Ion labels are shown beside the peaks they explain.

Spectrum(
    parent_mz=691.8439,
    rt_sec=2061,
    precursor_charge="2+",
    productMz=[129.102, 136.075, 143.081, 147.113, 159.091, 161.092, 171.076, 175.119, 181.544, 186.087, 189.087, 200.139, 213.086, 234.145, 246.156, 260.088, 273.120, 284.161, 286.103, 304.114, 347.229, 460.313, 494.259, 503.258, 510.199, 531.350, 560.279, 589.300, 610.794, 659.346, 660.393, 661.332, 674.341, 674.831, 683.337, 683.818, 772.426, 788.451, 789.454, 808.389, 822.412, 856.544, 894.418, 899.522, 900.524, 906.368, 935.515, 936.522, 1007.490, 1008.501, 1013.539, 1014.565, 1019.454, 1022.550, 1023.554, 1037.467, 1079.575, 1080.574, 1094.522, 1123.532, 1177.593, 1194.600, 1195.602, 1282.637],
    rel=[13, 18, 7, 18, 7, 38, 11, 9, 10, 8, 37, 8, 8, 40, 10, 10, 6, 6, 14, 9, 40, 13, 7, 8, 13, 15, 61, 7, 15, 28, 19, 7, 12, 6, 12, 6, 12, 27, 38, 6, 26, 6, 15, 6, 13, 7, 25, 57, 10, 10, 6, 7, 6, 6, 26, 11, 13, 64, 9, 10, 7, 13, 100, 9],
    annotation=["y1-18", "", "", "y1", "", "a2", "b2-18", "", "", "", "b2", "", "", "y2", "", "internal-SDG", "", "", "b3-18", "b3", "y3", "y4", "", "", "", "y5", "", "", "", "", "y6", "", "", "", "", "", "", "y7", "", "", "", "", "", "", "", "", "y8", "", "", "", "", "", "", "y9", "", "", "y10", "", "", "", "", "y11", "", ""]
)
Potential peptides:
1) TSDGSFQEAIISK, 99%
Modified residues: none; Monoisotopic mass: 1381.6725 Da; Share of listed intensity explained: 33%; Cleavages seen: 11 of 12; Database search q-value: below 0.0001; Protein: AT-rich interactive domain-containing protein 4A (ARID4A, P29374); Species: Homo sapiens; Precursor neutral mass: 1381.673 Da

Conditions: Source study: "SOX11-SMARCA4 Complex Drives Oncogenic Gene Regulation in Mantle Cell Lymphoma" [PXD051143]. The biological source of the sample is Homo sapiens. Sample conditions: strain: JVM2; material: nuclear protein extract; genotype: BioID2 only (control); treatment: doxycycline 0.1 ug/mL and biotin 50 uM; time: 24 h; extract: streptavidin pull-down of biotinylated proteins. Proteolysis was carried out with trypsin. The instrument was Orbitrap Fusion Lumos, and the fragmentation method was HCD.